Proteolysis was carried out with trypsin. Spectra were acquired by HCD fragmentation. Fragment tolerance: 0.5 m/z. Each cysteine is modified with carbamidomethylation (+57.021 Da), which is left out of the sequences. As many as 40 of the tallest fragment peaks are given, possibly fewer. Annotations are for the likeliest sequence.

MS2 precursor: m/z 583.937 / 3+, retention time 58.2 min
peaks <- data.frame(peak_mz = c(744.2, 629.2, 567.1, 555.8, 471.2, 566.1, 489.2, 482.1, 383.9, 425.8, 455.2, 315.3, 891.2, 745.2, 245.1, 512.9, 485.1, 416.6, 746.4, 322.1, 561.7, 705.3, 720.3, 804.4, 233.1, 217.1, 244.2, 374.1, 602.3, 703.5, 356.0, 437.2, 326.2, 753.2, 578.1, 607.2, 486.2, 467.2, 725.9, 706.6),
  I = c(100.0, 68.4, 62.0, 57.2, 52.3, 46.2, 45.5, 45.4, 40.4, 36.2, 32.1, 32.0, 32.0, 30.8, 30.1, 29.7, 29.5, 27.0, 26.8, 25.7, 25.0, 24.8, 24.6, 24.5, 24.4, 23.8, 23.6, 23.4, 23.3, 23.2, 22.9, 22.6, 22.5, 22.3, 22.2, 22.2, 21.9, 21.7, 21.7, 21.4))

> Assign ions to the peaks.
744.2 -> y5+ | 629.2 -> y4+ | 482.1 -> y3+ | 315.3 -> y4++ | 891.2 -> y6+ | 745.2 -> y5+ isotope | 485.1 -> b4-NH3+ | 322.1 -> y2+ | 561.7 -> b9++ | 374.1 -> b6++ | 437.2 -> y6-H2O++ | 578.1 -> parent-H2O+++

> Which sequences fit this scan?
EKPFEDLFDFCFR, probability 99%

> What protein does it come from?
DNA polymerase III subunit alpha (dnaE, O34623), residues 823 to 835.